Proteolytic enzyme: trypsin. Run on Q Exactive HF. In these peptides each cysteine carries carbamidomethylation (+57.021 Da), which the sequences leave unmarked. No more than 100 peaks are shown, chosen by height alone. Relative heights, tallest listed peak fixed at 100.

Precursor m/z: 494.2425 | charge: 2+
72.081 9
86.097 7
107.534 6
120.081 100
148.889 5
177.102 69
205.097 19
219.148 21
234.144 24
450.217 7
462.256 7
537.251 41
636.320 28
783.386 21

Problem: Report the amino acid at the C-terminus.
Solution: K, that is, lysine.

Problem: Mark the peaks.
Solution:
y2	234.144
y4	450.217
y5	537.251
y6	636.320
y7	783.386
b2	205.097
a2	177.102
V immonium	72.081
F immonium	120.081

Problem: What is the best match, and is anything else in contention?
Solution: GFFVSSESK
Confidence: 0.99
Alternative assignments: none found

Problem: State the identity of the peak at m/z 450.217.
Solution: m/z 450.217: y4, the last 4 residues (SESK), charge 1+.